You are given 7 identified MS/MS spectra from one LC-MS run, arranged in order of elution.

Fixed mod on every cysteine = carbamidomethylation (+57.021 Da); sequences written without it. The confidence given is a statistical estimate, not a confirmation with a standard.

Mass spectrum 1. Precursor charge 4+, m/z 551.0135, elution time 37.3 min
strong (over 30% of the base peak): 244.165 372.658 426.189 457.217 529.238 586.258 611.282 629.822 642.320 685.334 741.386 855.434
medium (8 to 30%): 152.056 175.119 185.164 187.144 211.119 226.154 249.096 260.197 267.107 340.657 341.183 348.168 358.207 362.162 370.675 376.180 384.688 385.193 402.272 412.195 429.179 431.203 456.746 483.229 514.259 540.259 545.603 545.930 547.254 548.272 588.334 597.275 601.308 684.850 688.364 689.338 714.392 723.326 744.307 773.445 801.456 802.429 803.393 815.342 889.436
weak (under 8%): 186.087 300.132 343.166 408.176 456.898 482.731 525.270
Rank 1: GGGGRPDM(+15.99)AQGGGQDAGKADAAIK
P(correct): 90%
Molecular formula: C87H145N31O34S
Observed mass: 2200.025 Da
Interpreted peaks: 260.197 = y2, 300.132 = internal QGGG, 372.658 = b8^2+, 385.193 = b5, 402.272 = y4, 408.176 = b9^2+, 588.334 = y6, 597.275 = b7, 601.308 = y13^2+, 629.822 = y14^2+, 684.850 = y15-H2O^2+, 685.334 = y15-NH3^2+, 744.307 = b8, 773.445 = y8, 815.342 = b9
Further peaks fit a co-eluting peptide: ARDADLVNPK, charge 2, m/z 549.80; its peaks: 244.165 = y2, 358.207 = y3, 529.238 = b5, 642.320 = b6, 741.386 = b7, 855.434 = b8

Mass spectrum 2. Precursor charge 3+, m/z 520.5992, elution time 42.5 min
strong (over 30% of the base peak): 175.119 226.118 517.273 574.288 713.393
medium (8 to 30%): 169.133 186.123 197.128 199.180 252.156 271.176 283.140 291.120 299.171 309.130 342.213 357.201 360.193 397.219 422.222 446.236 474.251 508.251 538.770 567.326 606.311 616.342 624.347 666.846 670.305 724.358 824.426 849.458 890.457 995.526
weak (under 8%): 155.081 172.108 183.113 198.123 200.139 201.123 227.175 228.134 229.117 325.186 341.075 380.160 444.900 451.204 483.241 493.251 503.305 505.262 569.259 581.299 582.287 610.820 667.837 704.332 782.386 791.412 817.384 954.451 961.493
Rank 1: LLGNHAANVTM(+15.99)SSTK
P(correct): 90%
Molecular formula: C64H110N20O23S
Observed mass: 1558.776 Da
Interpreted peaks: 199.180 = a2, 227.175 = b2, 422.222 = y4, 505.262 = y5-CH4SO, 569.259 = y5, 670.305 = y6, 791.412 = b8, 890.457 = y9-CH4SO, 954.451 = y9, 961.493 = y10-CH4SO

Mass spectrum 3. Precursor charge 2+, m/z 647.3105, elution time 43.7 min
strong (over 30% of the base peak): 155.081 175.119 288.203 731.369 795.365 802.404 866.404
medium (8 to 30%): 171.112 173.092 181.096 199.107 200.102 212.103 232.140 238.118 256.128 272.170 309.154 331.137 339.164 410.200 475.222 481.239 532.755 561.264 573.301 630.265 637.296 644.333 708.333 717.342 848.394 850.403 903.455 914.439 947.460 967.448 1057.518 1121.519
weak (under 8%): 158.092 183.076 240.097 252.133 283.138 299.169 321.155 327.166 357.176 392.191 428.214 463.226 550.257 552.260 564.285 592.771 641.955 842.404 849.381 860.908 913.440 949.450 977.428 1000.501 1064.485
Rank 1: ATGPTASASM(+15.99)DIR
P(correct): 99%
Molecular formula: C51H88N16O21S
Observed mass: 1292.606 Da
Interpreted peaks: 155.081 = b2-H2O, 158.092 = y1-NH3, 171.112 = internal PT-CO, 173.092 = b2, 175.119 = y1, 181.096 = internal PT-H2O, 199.107 = internal PT, 212.103 = b3-H2O, 238.118 = internal TGP-H2O, 256.128 = internal TGP, 288.203 = y2, 299.169 = a4, 309.154 = b4-H2O, 327.166 = b4, 357.176 = internal TGPT, 410.200 = b5-H2O, 428.214 = b5, 475.222 = y9-H2O^2+, 481.239 = b6-H2O, 532.755 = y10^2+, 552.260 = y11-H2O^2+, 561.264 = y11^2+, 573.301 = y5-CH4SO, 637.296 = y5, 644.333 = y6-CH4SO, 708.333 = y6, 731.369 = y7-CH4SO, 795.365 = y7, 802.404 = y8-CH4SO, 848.394 = y8-H2O, 849.381 = y8-NH3, 866.404 = y8, 903.455 = y9-CH4SO, 967.448 = y9, 1000.501 = y10-CH4SO, 1121.519 = y11

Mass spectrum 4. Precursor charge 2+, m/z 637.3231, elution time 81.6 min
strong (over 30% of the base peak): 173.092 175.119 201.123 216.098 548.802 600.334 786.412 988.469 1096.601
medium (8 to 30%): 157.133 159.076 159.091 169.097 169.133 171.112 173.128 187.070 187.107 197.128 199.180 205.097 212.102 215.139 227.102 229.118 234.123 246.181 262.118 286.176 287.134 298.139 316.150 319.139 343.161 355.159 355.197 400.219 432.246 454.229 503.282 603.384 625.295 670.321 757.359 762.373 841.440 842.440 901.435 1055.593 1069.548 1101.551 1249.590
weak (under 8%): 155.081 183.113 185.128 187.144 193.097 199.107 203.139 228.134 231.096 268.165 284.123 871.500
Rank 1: TALSDWPAGEVK
P(correct): 99%
Molecular formula: C57H88N14O19
Observed mass: 1272.632 Da
Interpreted peaks: 155.081 = b2-H2O, 159.091 = imm(W), 173.092 = b2, 246.181 = y2, 268.165 = b3-H2O, 286.176 = b3, 298.139 = internal LSD-H2O, 316.150 = internal LSD, 355.159 = internal PAGE, 355.197 = b4-H2O, 432.246 = y4, 454.229 = internal PAGEV, 503.282 = y5, 600.334 = y6, 786.412 = y7, 901.435 = y8, 988.469 = y9, 1101.551 = y10
Further peaks fit a co-eluting peptide: TGGALISDVPEGPAKEAGLK, charge 3, m/z 637.35; its peaks: 159.076 = b2, 216.098 = b3, 287.134 = b4, 400.219 = b5, 1096.601 = y11

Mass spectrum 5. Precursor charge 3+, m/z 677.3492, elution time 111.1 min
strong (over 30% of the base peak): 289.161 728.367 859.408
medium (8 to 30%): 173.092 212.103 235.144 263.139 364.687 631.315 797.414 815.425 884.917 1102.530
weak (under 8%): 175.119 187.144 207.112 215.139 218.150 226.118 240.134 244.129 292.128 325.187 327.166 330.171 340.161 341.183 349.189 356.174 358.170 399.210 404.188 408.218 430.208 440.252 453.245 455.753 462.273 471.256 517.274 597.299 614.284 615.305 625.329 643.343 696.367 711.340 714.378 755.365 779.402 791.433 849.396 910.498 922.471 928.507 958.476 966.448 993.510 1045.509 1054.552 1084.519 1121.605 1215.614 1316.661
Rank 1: TAGGALSGVTIGSVMPNLDGGR
P(correct): 99%
Molecular formula: C84H144N26O30S
Observed mass: 2029.026 Da
Interpreted peaks: 173.092 = b2, 175.119 = y1, 187.144 = internal TI-CO, 212.103 = b3-H2O, 215.139 = internal TI, 226.118 = internal SGV-H2O, 244.129 = internal SGV, 289.161 = y3, 325.187 = internal PNL, 340.161 = b5-H2O, 356.174 = y7-NH3^2+, 358.170 = b5, 364.687 = y7^2+, 404.188 = y4, 430.208 = y8^2+, 453.245 = b6-H2O, 471.256 = b6, 517.274 = y5, 597.299 = b8-H2O, 614.284 = y6-NH3, 615.305 = b8, 631.315 = y6, 696.367 = b9-H2O, 711.340 = y7-NH3, 714.378 = b9, 728.367 = y7, 797.414 = b10-H2O, 815.425 = b10, 859.408 = y8, 910.498 = b11-H2O, 928.507 = b11, 958.476 = y9, 1045.509 = y10, 1054.552 = b13-H2O, 1084.519 = y11-H2O, 1102.530 = y11, 1215.614 = y12, 1316.661 = y13

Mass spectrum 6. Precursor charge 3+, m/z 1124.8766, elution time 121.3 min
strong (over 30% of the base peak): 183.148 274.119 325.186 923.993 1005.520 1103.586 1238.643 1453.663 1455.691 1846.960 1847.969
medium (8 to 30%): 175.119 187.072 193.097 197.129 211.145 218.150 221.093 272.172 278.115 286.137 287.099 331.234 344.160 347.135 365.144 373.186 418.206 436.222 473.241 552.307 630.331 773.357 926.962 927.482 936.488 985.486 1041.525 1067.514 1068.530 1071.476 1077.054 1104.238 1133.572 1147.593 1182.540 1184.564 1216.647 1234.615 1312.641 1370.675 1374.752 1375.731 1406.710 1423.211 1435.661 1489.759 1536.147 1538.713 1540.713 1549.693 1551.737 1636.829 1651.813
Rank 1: GYGSVGNDM(+15.99)PINAAYPLFDSAIPQREFDLAK
P(correct): 90%
Molecular formula: C151H226N38O48S
Observed mass: 3371.608 Da
Interpreted peaks: 193.097 = a2, 218.150 = y2, 221.093 = b2, 278.115 = b3, 287.099 = internal GND, 325.186 = internal PIN, 331.234 = y3, 347.135 = b4-H2O, 365.144 = b4, 473.241 = internal PLFD, 773.357 = internal PQREFD, 923.993 = y16^2+, 1005.520 = y17^2+, 1103.586 = y9, 1133.572 = y20^2+, 1216.647 = y10, 1238.643 = y22^2+, 1374.752 = y12, 1455.691 = b27-NH3^2+, 1489.759 = y13, 1636.829 = y14, 1846.960 = y16, 1847.969 = y16 isotope

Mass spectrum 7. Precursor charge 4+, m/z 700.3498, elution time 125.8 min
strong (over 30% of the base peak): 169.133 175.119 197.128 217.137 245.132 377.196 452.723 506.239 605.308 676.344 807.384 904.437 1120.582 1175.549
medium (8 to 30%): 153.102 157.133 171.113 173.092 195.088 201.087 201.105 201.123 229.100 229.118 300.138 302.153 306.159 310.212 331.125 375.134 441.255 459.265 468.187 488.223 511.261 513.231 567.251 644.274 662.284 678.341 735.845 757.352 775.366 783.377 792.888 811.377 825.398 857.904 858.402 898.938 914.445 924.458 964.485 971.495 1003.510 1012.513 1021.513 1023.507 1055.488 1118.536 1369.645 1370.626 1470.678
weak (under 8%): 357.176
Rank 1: LMGADSSLPVIMITGHGDVPMAVEAMR
P(correct): 99%
Molecular formula: C119H200N32O37S4
Observed mass: 2797.370 Da
Interpreted peaks: 169.133 = internal PV-CO, 171.113 = internal AV, 173.092 = internal EA-CO, 175.119 = y1, 195.088 = internal GH, 197.128 = internal PV, 201.087 = internal EA, 201.105 = internal PM-CO, 201.123 = internal SL, 217.137 = a2, 229.100 = internal PM, 229.118 = internal VE, 245.132 = b2, 300.138 = internal PMA, 302.153 = b3, 306.159 = y2, 310.212 = internal LPV, 331.125 = internal GADS, 375.134 = internal MGAD, 377.196 = y3, 441.255 = internal PVIM, 452.723 = y8^2+, 459.265 = internal IMIT, 488.223 = b5, 506.239 = y4, 605.308 = y5, 644.274 = b7-H2O, 662.284 = b7, 676.344 = y6, 735.845 = y14^2+, 757.352 = b8-H2O, 775.366 = b8, 783.377 = y15-H2O^2+, 807.384 = y7, 857.904 = y16^2+, 858.402 = y16^2+ isotope, 904.437 = y8, 914.445 = y17^2+, 971.495 = b10, 1003.510 = y9, 1012.513 = y19^2+, 1118.536 = y10, 1175.549 = y11, 1369.645 = y13, 1470.678 = y14

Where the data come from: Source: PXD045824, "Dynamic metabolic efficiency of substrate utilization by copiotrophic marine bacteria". The study covers Alteromonas macleodii and Ruegeria pomeroyi DSS-3. Two copiotrophic marine bacteria, Ruegeria pomeroyi DSS-3 and Alteromonas macleodii MIT1002, were grown in batch culture on glucose, acetate, or both at equal carbon equivalents. Growth, uptake, respiration and gene and protein expression were followed through the growth cycle to understand determinants of bacterial growth and carbon use efficiency. Proteomes of biological triplicates were measured by label-free LC-MS/MS. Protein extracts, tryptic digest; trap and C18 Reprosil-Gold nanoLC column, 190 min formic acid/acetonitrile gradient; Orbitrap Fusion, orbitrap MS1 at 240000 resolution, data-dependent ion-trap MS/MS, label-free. Sample details: strain: DSS-3; material: cells; medium: acetate. Digest: trypsin. The instrument in this experiment was Orbitrap Fusion.